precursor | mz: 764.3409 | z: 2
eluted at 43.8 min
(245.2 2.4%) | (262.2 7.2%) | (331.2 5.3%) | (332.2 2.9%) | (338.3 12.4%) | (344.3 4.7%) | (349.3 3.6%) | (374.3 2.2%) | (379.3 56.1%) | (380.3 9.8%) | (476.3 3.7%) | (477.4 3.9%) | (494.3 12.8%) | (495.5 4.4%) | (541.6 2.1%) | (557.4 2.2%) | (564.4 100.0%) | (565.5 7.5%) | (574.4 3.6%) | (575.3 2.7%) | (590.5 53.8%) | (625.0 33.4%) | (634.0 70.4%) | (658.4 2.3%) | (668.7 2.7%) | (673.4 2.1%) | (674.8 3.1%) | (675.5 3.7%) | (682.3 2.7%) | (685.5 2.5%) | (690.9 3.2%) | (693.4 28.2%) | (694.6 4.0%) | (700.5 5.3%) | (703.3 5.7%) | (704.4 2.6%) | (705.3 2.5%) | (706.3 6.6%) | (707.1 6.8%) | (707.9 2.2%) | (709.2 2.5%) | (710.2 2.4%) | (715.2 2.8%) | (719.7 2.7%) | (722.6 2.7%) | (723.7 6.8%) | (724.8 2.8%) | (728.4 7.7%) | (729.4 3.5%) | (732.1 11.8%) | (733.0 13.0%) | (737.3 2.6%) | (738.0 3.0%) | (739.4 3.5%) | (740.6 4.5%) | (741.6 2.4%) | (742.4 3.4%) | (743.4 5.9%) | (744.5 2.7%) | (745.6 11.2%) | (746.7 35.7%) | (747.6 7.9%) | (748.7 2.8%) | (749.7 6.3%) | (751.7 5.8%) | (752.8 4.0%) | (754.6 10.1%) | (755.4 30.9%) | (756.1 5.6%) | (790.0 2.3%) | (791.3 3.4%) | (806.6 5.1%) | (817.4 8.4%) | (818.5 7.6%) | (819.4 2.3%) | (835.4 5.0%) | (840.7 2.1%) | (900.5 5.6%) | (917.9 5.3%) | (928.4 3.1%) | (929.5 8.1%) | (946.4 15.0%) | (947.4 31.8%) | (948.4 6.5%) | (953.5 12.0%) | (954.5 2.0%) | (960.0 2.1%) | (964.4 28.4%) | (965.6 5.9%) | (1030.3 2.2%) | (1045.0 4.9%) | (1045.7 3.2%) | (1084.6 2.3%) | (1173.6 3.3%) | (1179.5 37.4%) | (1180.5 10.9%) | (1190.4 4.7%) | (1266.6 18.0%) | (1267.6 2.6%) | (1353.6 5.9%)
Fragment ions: 245.2 b2-NH3+, 262.2 b2+, 331.2 b3-H2O+, 338.3 y2+, 349.3 b3+, 564.4 y4+, 565.5 y4+ 13C, 590.5 y9++, 625.0 y10-H2O++, 634.0 y10++, 693.4 y5+, 755.4 prec-H2O++, 817.4 b7-H2O+, 835.4 b7+, 946.4 b8-H2O+, 953.5 y7+, 954.5 y7+ 13C, 964.4 b8+, 965.6 b8+ 13C, 1173.6 b10-NH3+, 1179.5 y9+, 1180.5 y9+ 13C, 1266.6 y10+, 1267.6 y10+ 13C, 1353.6 b11+
First choice: FNSPEM(ox)LEPEYR (firm, 99%)
Modified residues: oxidation on M6 | Chemical formula: C67H98N16O23S | Theoretical neutral mass: 1526.6711 Da | Precursor mass error: -2.5 ppm | Explained intensity: 53% | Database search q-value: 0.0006 | Residues whose order the peaks leave open: F1-N2, P4-E5, M6-L7, P9-E10

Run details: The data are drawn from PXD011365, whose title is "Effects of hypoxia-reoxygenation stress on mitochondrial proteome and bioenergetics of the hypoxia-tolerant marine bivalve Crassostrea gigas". Species sampled: Magallana gigas. Digestion: trypsin. Fragmentation was done with CID. Fragment tolerance: 0.5 m/z.